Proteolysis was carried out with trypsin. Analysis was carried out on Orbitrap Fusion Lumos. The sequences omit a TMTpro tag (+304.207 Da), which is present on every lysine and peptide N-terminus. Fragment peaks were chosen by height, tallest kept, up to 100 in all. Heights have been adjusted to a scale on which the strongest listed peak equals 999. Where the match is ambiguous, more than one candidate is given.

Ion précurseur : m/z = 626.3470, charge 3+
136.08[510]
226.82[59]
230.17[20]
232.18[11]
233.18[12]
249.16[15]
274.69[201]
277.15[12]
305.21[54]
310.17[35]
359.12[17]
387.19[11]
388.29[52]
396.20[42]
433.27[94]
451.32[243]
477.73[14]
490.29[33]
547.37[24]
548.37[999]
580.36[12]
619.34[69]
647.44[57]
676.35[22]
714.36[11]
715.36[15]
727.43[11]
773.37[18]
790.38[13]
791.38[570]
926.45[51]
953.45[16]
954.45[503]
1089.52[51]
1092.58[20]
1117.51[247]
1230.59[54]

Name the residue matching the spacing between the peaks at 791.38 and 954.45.
Between the peaks lies a gap of 163.07, matching tyrosine (Y), for which the residue mass is 163.06.

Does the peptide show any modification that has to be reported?
No, nothing to report.

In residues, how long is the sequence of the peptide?
11 residues.

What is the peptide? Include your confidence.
{"QGEGDYYLVPK": "high, 99%"}

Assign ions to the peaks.
y1 +K (451.32), y2 +P (548.37), y2++ (274.69), y3 +V (647.44), b1 +Q (433.27), b2 +G (490.29), b3 +E (619.34), b5 +GD (791.38), b6 +Y (954.45), b7 +Y (1117.51), b8 +L (1230.59), b5-H2O (773.37), a6 (926.45), a7 (1089.52), internal YL-CO (249.16), internal YL (277.15), internal GEGD (359.12), imm Y (136.08), whole tag (305.21)

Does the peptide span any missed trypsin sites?
None were missed.

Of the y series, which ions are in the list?
y1, y2 and y3.